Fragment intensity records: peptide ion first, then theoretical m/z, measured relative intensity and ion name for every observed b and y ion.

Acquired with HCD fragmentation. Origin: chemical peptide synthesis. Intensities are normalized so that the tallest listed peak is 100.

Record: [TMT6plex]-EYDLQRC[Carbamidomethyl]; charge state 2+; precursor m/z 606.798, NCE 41
1) 179.048=23.0 <y1>
2) 335.150=6.0 <y2>
3) 359.213=27.0 <b1>
4) 463.208=3.0 <y3>
5) 517.777=2.0 <b6^2+>
6) 522.276=15.0 <b2>
7) 576.292=41.0 <y4>
8) 637.303=100.0 <b3>
9) 691.319=3.0 <y5>
10) 750.387=17.0 <b4>
11) 854.383=10.0 <y6>
12) 878.446=11.0 <b5>

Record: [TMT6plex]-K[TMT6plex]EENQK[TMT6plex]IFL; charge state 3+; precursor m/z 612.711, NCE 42
1) 132.102=4.4 <y1>
2) 279.170=37.8 <y2>
3) 294.218=28.9 <b1^2+>
4) 358.739=66.7 <b2^2+>
5) 423.260=77.8 <b3^2+>
6) 480.282=68.9 <b4^2+>
7) 544.311=100.0 <b5^2+>
8) 587.428=22.2 <b1>
9) 716.471=15.6 <b2>
10) 722.940=24.4 <b6^2+>
11) 749.512=31.1 <y4>
12) 845.513=15.6 <b3>
13) 877.571=11.1 <y5>
14) 959.556=20.0 <b4>
15) 991.614=11.1 <y6>
16) 1087.615=31.1 <b5>
17) 1120.656=6.7 <y7>
18) 1249.699=13.3 <y8>

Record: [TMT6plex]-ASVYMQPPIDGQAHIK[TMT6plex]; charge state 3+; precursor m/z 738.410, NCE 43
1) 301.207=14.0 <b1>
2) 313.713=10.0 <y3^2+>
3) 349.232=2.0 <y4^2+>
4) 376.276=65.0 <y1>
5) 388.239=34.0 <b2>
6) 441.772=3.0 <y6^2+>
7) 487.308=71.0 <b3>
8) 489.360=45.0 <y2>
9) 499.285=2.0 <y7^2+>
10) 604.353=5.0 <y9^2+>
11) 626.419=24.0 <y3>
12) 650.371=100.0 <b4>
13) 652.880=6.0 <y10^2+>
14) 697.456=12.0 <y4>
15) 781.412=30.0 <b5>
16) 782.429=9.0 <y12^2+>
17) 825.514=1.0 <y5>
18) 882.536=7.0 <y6>
19) 909.470=21.0 <b6>
20) 997.563=5.0 <y7>
21) 1110.647=2.0 <y8>
22) 1207.700=3.0 <y9>

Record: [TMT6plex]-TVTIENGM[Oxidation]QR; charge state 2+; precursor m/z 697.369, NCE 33
1) 175.119=63.0 <y1>
2) 303.178=22.0 <y2>
3) 331.218=100.0 <b1>
4) 430.286=64.0 <b2>
5) 507.234=6.0 <y4>
6) 531.334=58.0 <b3>
7) 621.277=26.0 <y5>
8) 644.418=42.0 <b4>
9) 750.320=11.0 <y6>
10) 773.461=72.0 <b5>
11) 863.404=7.0 <y7>
12) 887.504=19.0 <b6>
13) 944.525=22.0 <b7>
14) 964.452=19.0 <y8>
15) 1063.520=13.0 <y9>
16) 1091.560=6.0 <b8>